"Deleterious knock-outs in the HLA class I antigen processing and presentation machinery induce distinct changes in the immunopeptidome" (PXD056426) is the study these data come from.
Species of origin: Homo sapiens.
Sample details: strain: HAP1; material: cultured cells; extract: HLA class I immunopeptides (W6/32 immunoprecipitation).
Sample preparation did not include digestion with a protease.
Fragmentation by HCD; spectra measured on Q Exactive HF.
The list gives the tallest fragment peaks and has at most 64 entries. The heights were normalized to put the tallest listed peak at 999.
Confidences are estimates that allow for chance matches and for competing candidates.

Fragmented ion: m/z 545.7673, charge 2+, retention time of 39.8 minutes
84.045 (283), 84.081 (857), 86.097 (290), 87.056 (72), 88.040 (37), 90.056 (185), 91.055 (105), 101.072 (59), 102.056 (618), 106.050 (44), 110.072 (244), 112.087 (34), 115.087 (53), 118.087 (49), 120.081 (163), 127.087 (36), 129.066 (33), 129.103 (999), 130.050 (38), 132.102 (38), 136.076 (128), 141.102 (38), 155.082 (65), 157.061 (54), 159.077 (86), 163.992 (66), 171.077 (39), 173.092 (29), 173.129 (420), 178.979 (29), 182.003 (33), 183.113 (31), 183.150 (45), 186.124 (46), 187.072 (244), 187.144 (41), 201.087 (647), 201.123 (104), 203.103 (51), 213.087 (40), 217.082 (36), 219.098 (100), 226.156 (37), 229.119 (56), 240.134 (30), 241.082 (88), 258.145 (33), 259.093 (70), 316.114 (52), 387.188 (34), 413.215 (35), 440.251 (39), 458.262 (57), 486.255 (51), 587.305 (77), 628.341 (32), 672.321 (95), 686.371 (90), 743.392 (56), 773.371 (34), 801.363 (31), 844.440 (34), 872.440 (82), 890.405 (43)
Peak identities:
84.045 → immonium E-H2O
84.081 → immonium K-NH3
86.097 → immonium L/I
90.056 → y1
102.056 → immonium E
173.129 → a2
183.113 → b2-H2O
201.087 → y2-H2O
201.123 → b2
219.098 → y2
316.114 → int(GEE)
387.188 → int(KEE)
440.251 → b4-H2O
458.262 → b4
486.255 → int(KEEV)
587.305 → b5
686.371 → b6
743.392 → b7
844.440 → a8
872.440 → b8
890.405 → y8
Peptide call: SLKEEVGEEA
Est. probability: 0.99
Monoisotopic mass: 1089.5190 Da; Precursor mass error: +1.0 ppm; Explained intensity: 53%; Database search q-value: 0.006; Species: Homo sapiens; Precursor neutral mass: 1089.520 Da